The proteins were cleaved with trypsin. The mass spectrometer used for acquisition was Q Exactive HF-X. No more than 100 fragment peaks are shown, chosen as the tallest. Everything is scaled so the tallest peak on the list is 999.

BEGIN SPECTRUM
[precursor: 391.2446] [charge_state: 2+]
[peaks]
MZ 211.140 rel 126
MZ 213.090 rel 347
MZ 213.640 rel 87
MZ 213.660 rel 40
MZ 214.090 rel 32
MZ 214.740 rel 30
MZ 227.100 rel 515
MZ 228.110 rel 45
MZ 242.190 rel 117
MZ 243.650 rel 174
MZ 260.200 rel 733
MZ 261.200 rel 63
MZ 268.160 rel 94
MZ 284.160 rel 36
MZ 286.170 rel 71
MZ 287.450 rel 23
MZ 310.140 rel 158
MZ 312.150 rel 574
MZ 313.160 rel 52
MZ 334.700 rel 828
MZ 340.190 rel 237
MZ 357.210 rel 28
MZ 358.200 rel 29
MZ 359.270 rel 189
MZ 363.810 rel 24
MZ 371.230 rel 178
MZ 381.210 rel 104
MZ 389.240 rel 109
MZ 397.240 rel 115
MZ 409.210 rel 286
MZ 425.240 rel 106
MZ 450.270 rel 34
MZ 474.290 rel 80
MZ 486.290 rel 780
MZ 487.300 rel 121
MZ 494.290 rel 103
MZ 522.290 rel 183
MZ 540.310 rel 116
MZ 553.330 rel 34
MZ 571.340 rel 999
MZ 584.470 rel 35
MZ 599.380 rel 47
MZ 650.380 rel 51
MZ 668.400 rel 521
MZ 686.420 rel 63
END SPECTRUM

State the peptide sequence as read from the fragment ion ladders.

The precursor has m/z 391.2446 and charge 2+, which gives a neutral mass of 780.475 Da.

y ions in order from the C-terminus, measured from water plus a proton (19.018):
y2 260.200: +241.182 = maybe K + L/I; order not shown
y3 359.270: +99.070 = V
y4 474.290: +115.020 = D
y5 571.340: +97.050 = P
y6 668.400: +97.060 = P
Difference between MH+ and the last y ion: 113.08 = L/I

b fragments, read from the N-terminus, starting with one proton (1.007):
b2 211.140: +210.133 = maybe L/I + P; order not shown
b(n) 522.290: +311.150 = unidentified residues
What remains between the final b ion and the whole peptide (MH+, less water)? 241.18 = maybe K + L/I; order not shown

These steps get as far as LPPDV(241.182 Da), leaving the gaps open. Any L could be I.

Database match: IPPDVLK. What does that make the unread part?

- LK: calculated 241.179, observed 241.182
The peptide's calculated mass is 780.475 Da.

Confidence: confident, 98%
Fragment assignments: 571.340 is y5, 334.700 is y6(2+), 260.200 is y2, 668.400 is y6, 359.270 is y3, 522.290 is b5, 310.140 is int PPD, 211.140 is b2, 425.240 is int PDVL, 474.290 is y4, 650.380 is y6-18, 553.330 is y5-18